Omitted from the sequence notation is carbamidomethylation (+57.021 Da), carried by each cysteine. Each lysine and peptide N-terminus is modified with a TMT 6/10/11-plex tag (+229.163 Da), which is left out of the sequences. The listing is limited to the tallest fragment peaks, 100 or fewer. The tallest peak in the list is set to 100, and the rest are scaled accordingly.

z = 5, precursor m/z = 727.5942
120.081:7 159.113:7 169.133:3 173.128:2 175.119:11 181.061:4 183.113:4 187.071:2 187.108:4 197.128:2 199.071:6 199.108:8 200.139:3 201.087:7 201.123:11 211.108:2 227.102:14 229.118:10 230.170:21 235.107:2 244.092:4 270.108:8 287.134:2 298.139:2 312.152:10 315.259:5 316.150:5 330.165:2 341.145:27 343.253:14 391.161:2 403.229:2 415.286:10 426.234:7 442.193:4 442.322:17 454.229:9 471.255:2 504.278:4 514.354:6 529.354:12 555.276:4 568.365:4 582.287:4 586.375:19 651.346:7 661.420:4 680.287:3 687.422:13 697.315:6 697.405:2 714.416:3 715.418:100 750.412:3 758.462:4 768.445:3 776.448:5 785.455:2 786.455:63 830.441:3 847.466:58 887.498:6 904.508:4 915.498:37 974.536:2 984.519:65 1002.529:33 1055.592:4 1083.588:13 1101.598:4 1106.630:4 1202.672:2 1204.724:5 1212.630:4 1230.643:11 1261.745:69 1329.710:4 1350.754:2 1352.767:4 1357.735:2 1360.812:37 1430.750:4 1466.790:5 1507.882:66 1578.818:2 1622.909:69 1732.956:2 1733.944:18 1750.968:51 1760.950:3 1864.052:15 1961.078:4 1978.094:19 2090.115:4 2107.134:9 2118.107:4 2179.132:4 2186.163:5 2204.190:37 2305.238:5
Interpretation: IVSGEAESVEVTPENLQDFVGKPVFTVER 99%
Modifications: only the fixed ones | Elemental formula: C157[13C]8H263N37[15N]2O52 | Monoisotopic mass: 3632.9343 Da | Matched intensity: 92% | Cleavages seen: 27 of 28 | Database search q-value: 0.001 | From protein: Lon protease homolog, mitochondrial (LONP1, P36776) | Residues: 727-755 | Species: Homo sapiens | Neutral mass: 3632.935 Da | Stretches of unproven order: V27-E28
Identified fragments: b5 (715.418) | y9 (1261.745) | y12 (1622.909) | y11 (1507.882) | b8-H2O (984.519) | b6 (786.455) | y7 (847.466) | y13 (1750.968) | b7 (915.498) | y10 (1360.812) | y17 (2204.190) | b8 (1002.529) | internal PEN (341.145) | cleaved tag (230.170) | y15 (1978.094) | b4 (586.375) | y13-NH3 (1733.944) | b2 (442.322) | y14 (1864.052) | internal PE (227.102) | b1 (343.253) | a5 (687.422) | b9-H2O (1083.588) | b3 (529.354) | internal VT (201.123) | y1 (175.119) | b10 (1230.643) | internal VE (229.118) | internal GK (415.286) | internal PENL (454.229) | y16 (2107.134) | internal TP (199.108) | y5 (651.346) | internal VS-CO (159.113) | internal EA (201.087) | imm F (120.081) | internal PENLQD (697.315) | internal VGK (514.354) | a7 (887.498) | y8 (1204.724) | internal ESV (316.150) | y18 (2305.238) | y17-H2O (2186.163) | a1 (315.259) | internal VS (187.108) | b9 (1101.598) | b12 (1430.750) | b11 (1329.710) | a6 (758.462) | internal EN (244.092) | internal TPEN (442.193) | internal PENLQ (582.287) | y16-NH3 (2090.115) | internal VT-H2O (183.113) | b4-H2O (568.365) | internal FVGK (661.420) | b10-H2O (1212.630) | y4 (504.278) | y15-NH3 (1961.078) | b6-H2O (768.445) | y7-NH3 (830.441) | internal PV-CO (169.133) | y6 (750.412) | internal VE-H2O (211.108) | internal PV (197.128) | y2-NH3 (287.134) | internal EVT (330.165) | internal GE (187.071) | a8 (974.536) | b5-H2O (697.405) | internal ESV-H2O (298.139) | y3 (403.229) | internal QDF (391.161) | y13-H2O (1732.956) | internal VT-CO (173.128)

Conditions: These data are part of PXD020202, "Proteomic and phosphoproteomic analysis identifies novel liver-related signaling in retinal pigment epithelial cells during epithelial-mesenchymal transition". Material from Homo sapiens was analysed. Sample conditions: strain: hiPSC-derived retinal pigment epithelium (from IMR-90 fibroblast iPSCs); material: cells. The protease here was trypsin. Acquired on Q Exactive. Charge deconvolution was applied to those fragments whose charge was readable.